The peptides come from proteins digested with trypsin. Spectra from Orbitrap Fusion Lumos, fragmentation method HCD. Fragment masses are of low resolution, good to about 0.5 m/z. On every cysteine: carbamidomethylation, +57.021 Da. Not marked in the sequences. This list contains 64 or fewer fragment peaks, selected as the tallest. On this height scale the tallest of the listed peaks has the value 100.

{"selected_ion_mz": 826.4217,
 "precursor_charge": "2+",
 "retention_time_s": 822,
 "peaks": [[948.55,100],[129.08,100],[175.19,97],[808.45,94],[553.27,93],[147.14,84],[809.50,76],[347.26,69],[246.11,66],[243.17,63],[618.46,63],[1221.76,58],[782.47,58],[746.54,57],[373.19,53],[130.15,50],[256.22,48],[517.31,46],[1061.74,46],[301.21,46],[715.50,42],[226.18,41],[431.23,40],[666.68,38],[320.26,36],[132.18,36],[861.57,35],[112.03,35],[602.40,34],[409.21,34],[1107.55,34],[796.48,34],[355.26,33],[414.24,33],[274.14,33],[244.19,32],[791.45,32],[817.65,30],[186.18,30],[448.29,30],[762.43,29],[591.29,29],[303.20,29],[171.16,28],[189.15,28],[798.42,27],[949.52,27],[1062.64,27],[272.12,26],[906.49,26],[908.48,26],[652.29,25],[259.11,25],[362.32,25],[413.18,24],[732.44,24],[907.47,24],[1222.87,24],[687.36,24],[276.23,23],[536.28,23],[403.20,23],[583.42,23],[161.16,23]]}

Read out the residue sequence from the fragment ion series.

The precursor ion at m/z 826.4217 carries charge 2+, so its neutral mass is 1650.829 Da.

Here is the y series, read from the C-terminus and starting from water plus a proton (19.018):
y1 147.14: +128.12 = K/Q
y2 246.11: +98.97 = V
y3 347.26: +101.15 = T
y5 517.31: +170.05 = a gap that may be A + V, or G + L/I (this step gives no order)
y6 618.46: +101.15 = T
y7 746.54: +128.08 = K/Q
y8 861.57: +115.03 = D
y9 948.55: +86.98 = S
y10 1061.74: +113.19 = L/I
y11 1221.76: +160.02 = C(+57.02)
Mass difference, last y ion to MH+: 430.08 = a stretch of undetermined residues

With a proton (1.007) as the starting point, the b ladder from the N-terminus reads:
b2 189.15: +188.14 = a gap that may be G + M, or S + T (this step gives no order)
b3 303.20: +114.05 = N
b4 431.23: +128.03 = K/Q
b5 591.29: +160.06 = C(+57.02)
b7 791.45: +200.16 = a gap that may be A + E, or L/I + S, or T + V (this step gives no order)
b8 906.49: +115.04 = D

That gives {188.14}N(K/Q)CLSD(K/Q)T{170.05}TV(K/Q); these steps do not settle the rest. Any L could be I.

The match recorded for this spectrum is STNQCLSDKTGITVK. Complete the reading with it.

188.14: ST, 188.080 by calculation
170.05: GI, 170.106 by calculation
The peptide's calculated mass is 1650.825 Da.

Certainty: almost certain, 99%
Fragment matches: y1-H2O = 129.08, y1 = 147.14, a2 = 161.16, b2-H2O = 171.16, b2 = 189.15, y2 = 246.11, b3 = 303.20, y3 = 347.26, a4 = 403.20, b4-H2O = 413.18, b4-NH3 = 414.24, b4 = 431.23, y5 = 517.31, b5 = 591.29, y6 = 618.46, b6-NH3 = 687.36, y13^2 = 732.44, y7 = 746.54, b7 = 791.45, precursor-H2O^2 = 817.65, y8 = 861.57, b8 = 906.49, y9 = 948.55, y9 isotope = 949.52, y10 = 1061.74, y10 isotope = 1062.64, y11 = 1221.76, y11 isotope = 1222.87